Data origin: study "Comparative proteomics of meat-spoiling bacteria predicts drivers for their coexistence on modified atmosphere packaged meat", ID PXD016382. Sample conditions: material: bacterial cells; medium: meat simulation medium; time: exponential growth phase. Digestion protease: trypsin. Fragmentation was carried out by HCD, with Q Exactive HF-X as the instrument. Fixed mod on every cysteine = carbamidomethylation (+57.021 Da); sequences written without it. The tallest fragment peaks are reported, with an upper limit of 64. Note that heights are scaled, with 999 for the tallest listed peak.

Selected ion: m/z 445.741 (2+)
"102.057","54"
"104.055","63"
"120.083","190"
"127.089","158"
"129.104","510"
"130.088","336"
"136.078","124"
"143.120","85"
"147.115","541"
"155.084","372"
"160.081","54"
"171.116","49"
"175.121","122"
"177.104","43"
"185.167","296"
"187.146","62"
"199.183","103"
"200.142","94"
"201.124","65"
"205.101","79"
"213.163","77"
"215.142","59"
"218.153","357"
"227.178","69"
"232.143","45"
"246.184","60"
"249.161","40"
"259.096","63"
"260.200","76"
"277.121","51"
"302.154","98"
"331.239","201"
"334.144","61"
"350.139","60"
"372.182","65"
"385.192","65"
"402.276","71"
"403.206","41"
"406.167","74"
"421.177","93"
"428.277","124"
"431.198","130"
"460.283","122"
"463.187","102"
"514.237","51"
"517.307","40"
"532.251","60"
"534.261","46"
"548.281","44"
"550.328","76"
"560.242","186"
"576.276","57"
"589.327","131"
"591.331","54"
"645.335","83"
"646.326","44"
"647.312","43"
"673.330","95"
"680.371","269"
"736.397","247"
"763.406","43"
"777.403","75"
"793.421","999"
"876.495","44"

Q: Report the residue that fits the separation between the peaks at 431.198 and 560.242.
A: Gap 129.044: glutamate (E), residue mass 129.043.

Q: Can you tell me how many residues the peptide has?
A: Peptide length = 8 residues.

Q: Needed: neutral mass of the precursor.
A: Multiplying (m/z − 1.00728) by 2 gives a neutral mass of 889.467 Da.

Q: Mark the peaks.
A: y1 +K = 147.115, y2 +A = 218.153, y3 +L = 331.239, y4 +E = 460.283, y5 +E = 589.327, y6 +F = 736.397, y7 +G = 793.421, b2 +PG = 155.084, b3 +F = 302.154, b4 +E = 431.198, b5 +E = 560.242, b6 +L = 673.330, y1-H2O = 129.104, y1-NH3 = 130.088, y2-H2O = 200.142, y2-NH3 = 201.124, a2 = 127.089, a4 = 403.206, a5 = 532.251, a6 = 645.335, int(GF-CO) = 177.104, int(GF) = 205.101, int(EE) = 259.096, int(FE) = 277.121, int(GFE) = 334.144, int(EEL) = 372.182, int(FEE) = 406.167, int(GFEE) = 463.187, imm E = 102.057, imm F = 120.083

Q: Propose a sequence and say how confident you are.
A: PGFEELAK (confident)